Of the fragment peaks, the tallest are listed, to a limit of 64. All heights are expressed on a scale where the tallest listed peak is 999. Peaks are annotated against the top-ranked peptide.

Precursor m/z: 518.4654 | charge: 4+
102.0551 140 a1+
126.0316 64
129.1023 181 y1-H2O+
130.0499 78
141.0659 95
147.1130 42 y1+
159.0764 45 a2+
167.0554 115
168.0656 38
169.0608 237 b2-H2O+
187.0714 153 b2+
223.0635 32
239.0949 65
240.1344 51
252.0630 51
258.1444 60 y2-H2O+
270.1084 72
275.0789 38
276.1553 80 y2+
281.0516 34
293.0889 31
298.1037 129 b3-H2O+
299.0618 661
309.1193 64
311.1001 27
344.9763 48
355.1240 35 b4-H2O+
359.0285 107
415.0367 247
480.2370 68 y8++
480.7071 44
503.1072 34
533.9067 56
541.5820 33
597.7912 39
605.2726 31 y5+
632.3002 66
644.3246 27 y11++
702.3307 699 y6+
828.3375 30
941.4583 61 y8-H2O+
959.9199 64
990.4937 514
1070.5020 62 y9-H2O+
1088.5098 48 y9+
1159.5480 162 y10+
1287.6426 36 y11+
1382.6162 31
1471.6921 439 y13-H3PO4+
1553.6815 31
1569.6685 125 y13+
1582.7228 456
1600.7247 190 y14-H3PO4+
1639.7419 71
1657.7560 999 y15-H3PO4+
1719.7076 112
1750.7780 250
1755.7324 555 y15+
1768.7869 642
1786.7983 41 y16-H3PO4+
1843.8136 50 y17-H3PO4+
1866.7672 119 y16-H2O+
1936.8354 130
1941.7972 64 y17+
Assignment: EGEGES[Phospho]DKAEEKPAEEEK
Estimated probability: 99%
PTMs: phosphorylation on S6; Chemical formula: C80H128N21O41P; Theoretical neutral mass: 2069.8314 Da; Matched intensity: 52%; Protein's organism: Exaiptasia diaphana; Measured neutral mass: 2069.832 Da

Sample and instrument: Sampled organism(s): Exaiptasia diaphana. Phosphoproteomics of the sea anemone Aiptasia comparing aposymbiotic (symbiont-free) and symbiotic anemones. Cleavage enzyme: trypsin. The software merged each recognised isotope cluster into one peak at charge 1.